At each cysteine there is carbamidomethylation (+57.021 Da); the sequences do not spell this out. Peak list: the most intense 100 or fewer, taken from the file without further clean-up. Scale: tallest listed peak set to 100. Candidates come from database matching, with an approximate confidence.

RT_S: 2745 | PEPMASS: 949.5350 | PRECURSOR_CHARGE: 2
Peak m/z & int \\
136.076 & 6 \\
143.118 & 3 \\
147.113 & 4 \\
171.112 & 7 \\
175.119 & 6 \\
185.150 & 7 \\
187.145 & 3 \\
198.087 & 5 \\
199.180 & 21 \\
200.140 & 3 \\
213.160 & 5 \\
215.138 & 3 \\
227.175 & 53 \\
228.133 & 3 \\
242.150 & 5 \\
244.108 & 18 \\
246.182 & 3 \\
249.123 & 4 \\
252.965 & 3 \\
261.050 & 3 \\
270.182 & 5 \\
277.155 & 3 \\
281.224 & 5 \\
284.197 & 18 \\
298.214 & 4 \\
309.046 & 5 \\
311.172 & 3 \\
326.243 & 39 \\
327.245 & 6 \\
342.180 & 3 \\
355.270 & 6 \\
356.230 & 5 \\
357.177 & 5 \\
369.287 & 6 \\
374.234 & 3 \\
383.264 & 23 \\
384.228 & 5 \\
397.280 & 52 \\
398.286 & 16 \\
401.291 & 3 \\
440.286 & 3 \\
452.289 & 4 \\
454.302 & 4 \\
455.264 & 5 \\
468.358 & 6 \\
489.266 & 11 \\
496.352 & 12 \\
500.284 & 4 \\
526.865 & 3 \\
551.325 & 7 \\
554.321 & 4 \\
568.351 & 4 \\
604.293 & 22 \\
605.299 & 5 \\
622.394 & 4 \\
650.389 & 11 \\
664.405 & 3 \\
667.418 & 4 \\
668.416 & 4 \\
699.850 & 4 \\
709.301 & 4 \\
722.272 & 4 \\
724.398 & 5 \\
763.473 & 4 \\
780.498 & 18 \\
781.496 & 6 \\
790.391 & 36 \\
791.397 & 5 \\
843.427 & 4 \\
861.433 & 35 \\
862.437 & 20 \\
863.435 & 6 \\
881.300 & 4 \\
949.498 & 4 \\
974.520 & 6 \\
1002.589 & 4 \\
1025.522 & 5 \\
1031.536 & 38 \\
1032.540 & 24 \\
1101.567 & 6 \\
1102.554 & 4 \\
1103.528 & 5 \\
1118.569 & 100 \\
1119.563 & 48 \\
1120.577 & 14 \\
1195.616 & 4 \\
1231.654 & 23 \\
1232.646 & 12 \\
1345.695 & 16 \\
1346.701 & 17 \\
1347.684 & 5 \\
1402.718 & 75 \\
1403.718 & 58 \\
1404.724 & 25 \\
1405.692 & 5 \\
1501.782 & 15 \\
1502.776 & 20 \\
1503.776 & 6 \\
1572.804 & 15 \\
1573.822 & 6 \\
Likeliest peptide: ILVAVGNISGIASVDDQVK [very high]
Modified residues: none
Chemical formula: C83H144N22O28
Precursor mass error: +1.8 ppm
Protein match: Potassium binding protein Kbp (kbp, P0ADE6)
Protein positions: 70-88
Organism: Escherichia coli
Residues whose order the peaks leave open: S13-V14, D16-Q17
Fragment annotation:
mz,ion
143.118,int(VA-CO)
147.113,y1+
171.112,int(VA)
199.180,a2+
200.140,int(NI-CO)
213.160,int(LV)
227.175,b2+
228.133,int(NI)
242.150,int(GIA)
246.182,y2+
270.182,int(VAV)
284.197,int(LVA)
326.243,b3+
327.245,b3+ isotope
342.180,int(AVGN)
356.230,y3-H2O+
369.287,a4+
383.264,int(LVAV)
397.280,b4+
398.286,b4+ isotope
489.266,y4+
496.352,b5+
604.293,y5+
605.299,y5+ isotope
650.389,b7-NH3+
667.418,b7+
763.473,b8-NH3+
780.498,b8+
781.496,b8+ isotope
790.391,y7+
791.397,y7+ isotope
843.427,y8-H2O+
861.433,y8+
862.437,y8+ isotope
863.435,y8+ 2nd isotope
974.520,y9+
1031.536,y10+
1032.540,y10+ isotope
1118.569,y11+
1119.563,y11+ isotope
1231.654,y12+
1345.695,y13+
1346.701,y13+ isotope
1402.718,y14+
1403.718,y14+ isotope
1404.724,y14+ 2nd isotope
1501.782,y15+
1502.776,y15+ isotope
1503.776,y15+ 2nd isotope

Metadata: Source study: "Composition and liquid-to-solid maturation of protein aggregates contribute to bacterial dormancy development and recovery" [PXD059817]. Sample from Escherichia coli. Experimental condition: material: cells; extract: insoluble protein aggregates (detergent-washed pellet). The protease used was trypsin. Instrument: Q Exactive HF.